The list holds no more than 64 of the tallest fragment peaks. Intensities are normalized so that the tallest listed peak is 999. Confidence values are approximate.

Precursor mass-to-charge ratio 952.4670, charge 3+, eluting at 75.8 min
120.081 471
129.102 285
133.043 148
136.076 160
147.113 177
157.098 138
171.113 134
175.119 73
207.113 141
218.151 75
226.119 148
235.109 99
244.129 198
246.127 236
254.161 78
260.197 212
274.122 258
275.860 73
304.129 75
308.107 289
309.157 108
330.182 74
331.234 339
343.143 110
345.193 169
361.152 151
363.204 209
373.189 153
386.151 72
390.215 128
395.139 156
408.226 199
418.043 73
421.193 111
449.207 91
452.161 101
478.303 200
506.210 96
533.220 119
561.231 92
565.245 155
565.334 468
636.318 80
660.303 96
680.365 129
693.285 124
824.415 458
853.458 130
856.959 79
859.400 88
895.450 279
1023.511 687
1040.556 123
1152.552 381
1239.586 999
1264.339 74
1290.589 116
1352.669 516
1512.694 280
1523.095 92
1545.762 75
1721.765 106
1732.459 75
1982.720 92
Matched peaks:
- y1 +K, 147.11
- y2 +L, 260.20
- y3 +A, 331.23
- y4 +F, 478.30
- y5 +S, 565.33
- y6 +D, 680.37
- y8 +GS, 824.42
- y9 +A, 895.45
- y11 +AG, 1023.51
- y12 +E, 1152.55
- y13 +S, 1239.59
- y14 +L, 1352.67
- y15 +C[Carbamidomethyl], 1512.69
- y1-H2O, 129.10
- b3-H2O, 363.20
- internal VG, 157.10
- internal SF-CO, 207.11
- internal PQ, 226.12
- internal SF, 235.11
- internal VGS, 244.13
- internal C[Carbamidomethyl]L-CO, 246.13
- internal C[Carbamidomethyl]L, 274.12
- internal FC[Carbamidomethyl], 308.11
- internal C[Carbamidomethyl]LS-H2O, 343.14
- internal C[Carbamidomethyl]LS, 361.15
- internal SFC[Carbamidomethyl], 395.14
- internal FC[Carbamidomethyl]L, 421.19
- internal GSFC[Carbamidomethyl], 452.16
- imm. F, 120.08
- imm. C(cam), 133.04
Candidate peptides:
- [Acetyl]-LPQLTTEKVGSFC[Carbamidomethyl]LSEAGAGSDSFALK (confidence 0.85)
Modifications: acetylation on the N-terminus and carbamidomethylation on C13
Elemental formula: C125H199N31O43S
Error: -9.3 ppm
Intensity explained: 70%
Precursor neutral mass: 2854.379 Da

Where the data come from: The sample derives from Homo sapiens. Method used for fragmentation: HCD.